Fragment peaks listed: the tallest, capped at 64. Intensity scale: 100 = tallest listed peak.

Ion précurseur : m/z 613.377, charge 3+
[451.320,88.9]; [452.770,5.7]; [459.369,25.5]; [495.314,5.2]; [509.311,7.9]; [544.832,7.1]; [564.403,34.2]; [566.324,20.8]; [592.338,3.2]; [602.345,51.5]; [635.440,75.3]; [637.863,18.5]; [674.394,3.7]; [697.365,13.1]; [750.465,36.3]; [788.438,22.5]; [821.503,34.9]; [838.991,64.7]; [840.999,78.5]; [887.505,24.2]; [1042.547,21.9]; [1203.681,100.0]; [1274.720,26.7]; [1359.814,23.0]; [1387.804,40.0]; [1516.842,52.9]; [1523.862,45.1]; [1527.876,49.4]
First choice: [+304.2071]-VRMNVLADALK[+304.2071] (prob. 99%)
Calculated monoisotopic mass: 1837.1105 Da; Cleavages seen: 6 of 10; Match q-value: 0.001; Source protein: Small ribosomal subunit protein uS8 (RPS15A, P62244); Residues: 2-12; Species: Homo sapiens
Explained peaks:
451.32 y1
564.40 y2
635.44 y3
750.47 y4
821.50 y5
452.77 b5++
509.31 b6++
544.83 b7++
1203.68 b8
602.35 b8++
1274.72 b9
637.86 b9++
1387.80 b10
674.39 b3-NH3
788.44 b4-NH3
887.51 b5-NH3
1359.81 a10

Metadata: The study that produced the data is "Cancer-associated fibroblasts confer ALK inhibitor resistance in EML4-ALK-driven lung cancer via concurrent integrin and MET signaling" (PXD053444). Sample source (organism): Homo sapiens. Sample details: run type: fraction series; extract: whole proteome (no phospho-enrichment); tmt channels: vehicle (DMSO) or ALK inhibitor (AL1), monoculture or coculture with fibroblasts, 4 replicates each; fraction: 01. The protein sample was treated with trypsin for digestion. Instrument | Q Exactive.